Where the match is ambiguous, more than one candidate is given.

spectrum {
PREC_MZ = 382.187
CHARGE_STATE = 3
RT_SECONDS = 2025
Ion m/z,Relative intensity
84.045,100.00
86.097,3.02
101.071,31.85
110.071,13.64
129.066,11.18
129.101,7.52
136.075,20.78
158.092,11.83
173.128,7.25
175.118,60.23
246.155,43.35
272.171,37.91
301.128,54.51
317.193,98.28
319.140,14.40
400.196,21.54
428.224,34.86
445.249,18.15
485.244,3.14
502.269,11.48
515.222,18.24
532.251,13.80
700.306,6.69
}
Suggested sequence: YHVDQGQAAR
Reliability: high, 99%
Molecular formula: C48H73N17O16 | Calculated monoisotopic mass: 1143.5421 Da | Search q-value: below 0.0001 | From protein: Exopolyphosphatase (ppx, Q88CG5) | Position in protein: 326-335 | Taxon: Pseudomonas putida | Neutral mass: 1143.539 Da | Residues whose order the peaks leave open: Y1-H2
Assigned peaks:
84.045 → immonium Q-NH3
101.071 → immonium Q
110.071 → immonium H
136.075 → immonium Y
158.092 → y1-NH3
175.118 → y1
246.155 → y2
301.128 → b2
317.193 → y3
400.196 → b3
428.224 → y4-NH3
445.249 → y4
485.244 → y5-NH3
502.269 → y5
515.222 → b4
700.306 → b6

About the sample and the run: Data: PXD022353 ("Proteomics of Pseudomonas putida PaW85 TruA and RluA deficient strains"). This one is from Pseudomonas putida KT2440. Experimental condition: strain: PaW85 (KT2440 isogenic); material: whole cells; genotype: rluA deletion; medium: M9 glucose + casamino acids; time: mid-log phase. Enzyme: trypsin. The instrument in this experiment was LTQ Orbitrap XL.